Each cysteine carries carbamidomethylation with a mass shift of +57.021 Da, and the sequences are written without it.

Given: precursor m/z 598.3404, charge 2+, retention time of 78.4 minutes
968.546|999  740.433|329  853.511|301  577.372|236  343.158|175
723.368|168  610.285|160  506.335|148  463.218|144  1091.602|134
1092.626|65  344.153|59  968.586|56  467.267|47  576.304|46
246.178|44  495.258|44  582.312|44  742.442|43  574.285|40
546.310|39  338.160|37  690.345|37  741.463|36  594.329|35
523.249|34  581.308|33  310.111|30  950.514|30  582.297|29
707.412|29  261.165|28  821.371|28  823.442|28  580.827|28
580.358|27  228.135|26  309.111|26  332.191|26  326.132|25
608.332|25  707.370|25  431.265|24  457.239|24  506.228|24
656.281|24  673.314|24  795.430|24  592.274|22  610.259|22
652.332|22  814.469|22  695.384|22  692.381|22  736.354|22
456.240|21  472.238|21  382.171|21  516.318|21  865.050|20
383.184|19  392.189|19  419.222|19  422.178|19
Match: NIDIYAFLVK
Confidence in the match: 99%
Also possible: none close
Elemental formula: C58H90N12O15; Precursor mass error: +1.2 ppm; Bond coverage: 6 of 9; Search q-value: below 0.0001; Source protein: Polysaccharide export protein (Fjoh_0353, A5FN31); Residues: 287-296; Taxon: Flavobacterium johnsoniae; Observed mass: 1194.666 Da; Residues the ladder does not order: N1-I2, F7-L8, V9-K10
Peak annotations: 246.178 y2, 506.335 y4, 577.372 y5, 740.433 y6, 853.511 y7, 968.546 y8, 228.135 b2, 343.158 b3, 456.240 b4, 690.345 b6, 950.514 b8, 326.132 b3-NH3, 673.314 b6-NH3, 431.265 AFLV internal, 463.218 DIYA internal, 495.258 IYAF internal

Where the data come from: The biological material was derived from Flavobacterium johnsoniae. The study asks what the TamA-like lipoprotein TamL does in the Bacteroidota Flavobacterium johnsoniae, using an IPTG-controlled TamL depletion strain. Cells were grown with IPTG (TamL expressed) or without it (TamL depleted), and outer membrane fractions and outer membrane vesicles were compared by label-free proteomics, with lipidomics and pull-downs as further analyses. The sample: medium: CYE medium. The sample was digested using trypsin. Which instrument? timsTOF Pro.